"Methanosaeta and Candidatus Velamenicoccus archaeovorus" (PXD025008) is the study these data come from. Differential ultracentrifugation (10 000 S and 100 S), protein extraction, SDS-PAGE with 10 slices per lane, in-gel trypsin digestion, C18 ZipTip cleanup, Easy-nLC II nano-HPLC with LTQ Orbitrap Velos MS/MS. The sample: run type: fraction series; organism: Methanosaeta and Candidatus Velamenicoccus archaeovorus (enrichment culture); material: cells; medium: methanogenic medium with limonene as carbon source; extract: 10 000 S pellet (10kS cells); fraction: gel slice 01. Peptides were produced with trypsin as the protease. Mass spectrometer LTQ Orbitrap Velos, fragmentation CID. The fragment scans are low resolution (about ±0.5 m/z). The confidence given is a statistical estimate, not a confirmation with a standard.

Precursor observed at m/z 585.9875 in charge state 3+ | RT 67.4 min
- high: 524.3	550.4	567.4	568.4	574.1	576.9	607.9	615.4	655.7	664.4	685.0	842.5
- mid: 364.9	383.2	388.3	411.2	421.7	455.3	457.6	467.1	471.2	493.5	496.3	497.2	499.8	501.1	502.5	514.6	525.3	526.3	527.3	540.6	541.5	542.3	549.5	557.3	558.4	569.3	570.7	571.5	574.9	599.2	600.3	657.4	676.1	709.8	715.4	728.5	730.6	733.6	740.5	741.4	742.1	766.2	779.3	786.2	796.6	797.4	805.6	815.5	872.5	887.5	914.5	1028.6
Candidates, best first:
#1 EADLIDTGVNLNILQK [very strong, 99%]
Modified residues: none; Elemental formula: C76H130N20O27; Order not fixed by the main ion series: E1-L4, N12-I13, Q15-K16
Fragment assignments:
  364.9 y6++
  388.3 y3
  411.2 b4-H2O
  471.2 y8++
  499.8 y9++
  524.3 b5-H2O
  525.3 b5-H2O M+1
  542.3 b5
  550.4 y10++
  571.5 b11++
  607.9 y11++
  615.4 y5
  657.4 b6
  664.4 y12++
  685.0 b13++
  728.5 y6
  741.4 b14++
  815.5 b8
  842.5 y7
  914.5 b9
  1028.6 b10